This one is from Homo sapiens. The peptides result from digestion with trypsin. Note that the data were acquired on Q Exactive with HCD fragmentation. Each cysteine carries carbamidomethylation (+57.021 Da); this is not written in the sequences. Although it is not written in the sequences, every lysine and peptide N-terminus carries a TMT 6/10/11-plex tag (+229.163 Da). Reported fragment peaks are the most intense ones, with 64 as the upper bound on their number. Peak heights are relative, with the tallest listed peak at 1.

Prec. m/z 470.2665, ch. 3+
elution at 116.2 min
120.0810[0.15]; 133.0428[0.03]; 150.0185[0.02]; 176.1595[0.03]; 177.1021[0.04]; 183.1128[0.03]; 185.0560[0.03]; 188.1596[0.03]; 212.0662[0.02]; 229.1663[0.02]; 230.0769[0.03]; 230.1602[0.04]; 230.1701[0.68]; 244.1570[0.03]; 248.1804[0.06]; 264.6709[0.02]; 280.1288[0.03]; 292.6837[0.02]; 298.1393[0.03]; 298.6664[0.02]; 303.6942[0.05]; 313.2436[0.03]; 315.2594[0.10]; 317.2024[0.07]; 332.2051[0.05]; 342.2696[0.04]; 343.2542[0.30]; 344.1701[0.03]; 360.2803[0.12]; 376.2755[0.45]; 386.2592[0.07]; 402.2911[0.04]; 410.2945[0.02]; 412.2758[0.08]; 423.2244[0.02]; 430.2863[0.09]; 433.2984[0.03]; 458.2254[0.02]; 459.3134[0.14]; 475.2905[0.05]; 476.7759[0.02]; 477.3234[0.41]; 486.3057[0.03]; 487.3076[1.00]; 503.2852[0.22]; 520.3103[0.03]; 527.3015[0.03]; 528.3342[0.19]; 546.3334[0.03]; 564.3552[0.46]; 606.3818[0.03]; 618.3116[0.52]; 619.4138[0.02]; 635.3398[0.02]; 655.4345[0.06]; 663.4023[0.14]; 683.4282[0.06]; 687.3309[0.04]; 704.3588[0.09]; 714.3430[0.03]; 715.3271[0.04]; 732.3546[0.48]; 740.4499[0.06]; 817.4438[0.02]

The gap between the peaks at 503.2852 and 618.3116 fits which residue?
The match is aspartate (D): gap 115.0264, residue mass 115.0269.

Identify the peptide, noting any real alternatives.
LCDNLSTK
ID confidence: very high, 99%

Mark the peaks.
133.04 is Imm-C(cam), 230.08 is DN internal, 230.16 is y2-H2O(2+), 230.17 is cleaved tag, 315.26 is a1, 343.25 is b1, 376.28 is y1, 459.31 is y2-H2O, 475.29 is a2, 477.32 is y2, 503.29 is b2, 564.36 is y3, 618.31 is b3, 704.36 is a4, 714.34 is b4-H2O, 715.33 is b4-NH3, 732.35 is b4